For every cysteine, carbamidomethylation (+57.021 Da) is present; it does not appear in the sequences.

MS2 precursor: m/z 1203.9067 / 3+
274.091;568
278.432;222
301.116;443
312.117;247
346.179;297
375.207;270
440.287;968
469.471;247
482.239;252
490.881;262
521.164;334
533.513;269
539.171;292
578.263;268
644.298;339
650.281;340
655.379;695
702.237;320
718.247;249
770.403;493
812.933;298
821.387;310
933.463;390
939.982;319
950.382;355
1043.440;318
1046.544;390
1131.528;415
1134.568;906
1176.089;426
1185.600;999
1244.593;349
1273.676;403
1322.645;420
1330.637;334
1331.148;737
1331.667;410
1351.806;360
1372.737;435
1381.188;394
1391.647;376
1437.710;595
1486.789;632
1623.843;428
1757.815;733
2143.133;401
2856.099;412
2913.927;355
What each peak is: {"301.116": "b(3)+", "440.287": "y(4)+", "644.298": "int PFENGV", "655.379": "y(6)+", "770.403": "y(7)+", "933.463": "y(8)+", "950.382": "b(9)+", "1046.544": "y(9)+", "1176.089": "y(21)-NH3++", "1273.676": "y(11)+", "1330.637": "y(23)++", "1331.148": "y(23)++ M+1", "1372.737": "y(12)+", "1486.789": "y(13)+", "1623.843": "y(14)+"}
Likeliest peptide: DNADGTYNVEYTPFENGVHNVQVLYDNTPVPK
Match confidence: good, 90%
Also possible: none in contention
Modified residues: none | Theoretical neutral mass: 3608.6696 Da | Intensity explained: 37% | Bonds covered: 11 of 31 | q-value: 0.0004 | Protein's organism: Sparus aurata | Observed mass: 3608.698 Da

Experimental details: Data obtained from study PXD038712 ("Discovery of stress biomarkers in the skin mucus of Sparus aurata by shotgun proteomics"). Organism(s): Sparus aurata. Conditions of this sample: material: skin mucus; treatment: hypoxia. Digestion was done with trypsin. Acquisition was done on Q Exactive.